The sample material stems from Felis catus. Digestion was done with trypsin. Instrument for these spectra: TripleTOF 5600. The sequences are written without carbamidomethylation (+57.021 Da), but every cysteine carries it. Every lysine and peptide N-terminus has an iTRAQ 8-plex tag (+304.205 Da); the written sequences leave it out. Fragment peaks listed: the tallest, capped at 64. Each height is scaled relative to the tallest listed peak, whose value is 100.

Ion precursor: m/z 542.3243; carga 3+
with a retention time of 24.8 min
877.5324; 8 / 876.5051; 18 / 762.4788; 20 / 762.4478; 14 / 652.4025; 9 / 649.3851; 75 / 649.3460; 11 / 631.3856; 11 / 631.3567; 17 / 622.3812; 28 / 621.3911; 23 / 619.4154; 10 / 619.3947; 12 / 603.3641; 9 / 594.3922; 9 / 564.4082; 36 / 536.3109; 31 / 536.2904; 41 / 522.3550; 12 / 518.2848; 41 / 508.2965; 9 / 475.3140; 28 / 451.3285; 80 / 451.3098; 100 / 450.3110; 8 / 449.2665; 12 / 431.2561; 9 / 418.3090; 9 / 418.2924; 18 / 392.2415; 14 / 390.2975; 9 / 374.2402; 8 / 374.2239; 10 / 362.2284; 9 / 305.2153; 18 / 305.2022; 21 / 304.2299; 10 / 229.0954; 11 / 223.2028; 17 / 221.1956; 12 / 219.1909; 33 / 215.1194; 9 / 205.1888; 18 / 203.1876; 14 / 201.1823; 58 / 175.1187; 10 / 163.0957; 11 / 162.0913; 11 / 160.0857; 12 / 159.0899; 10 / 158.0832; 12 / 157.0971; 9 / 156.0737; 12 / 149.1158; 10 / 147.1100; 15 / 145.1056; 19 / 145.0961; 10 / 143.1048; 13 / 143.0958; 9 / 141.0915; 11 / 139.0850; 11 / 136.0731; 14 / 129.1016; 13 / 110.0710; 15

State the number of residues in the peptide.
10 residues in total.

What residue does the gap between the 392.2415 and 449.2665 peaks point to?
With a residue mass of 57.0215, glycine (G) matches the gap of 57.0250.

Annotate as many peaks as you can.
y1 +K (451.3098); y2 +I (564.4082); b1 +S (392.2415); b2 +G (449.2665); b3 +S (536.2904); b4 +L (649.3851); b5 +L (762.4788); b6 +N (876.5051); b2-18 (431.2561); b3-18 (518.2848); a3 (508.2965)

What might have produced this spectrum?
{"SGSLLNNAIK": 0.90}

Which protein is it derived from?
Pregnancy zone protein-like (PZP, A0ABI7YCX2), residues 1090 to 1099; number of other genes with the same peptide: 1.

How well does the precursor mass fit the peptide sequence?
theoretical_mz=542.3329; error=-15.9 ppm.

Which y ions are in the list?
y1 and y2.

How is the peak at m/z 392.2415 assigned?
m/z 392.2415 is labelled b1, which refers to the first residue (S), charge 1+.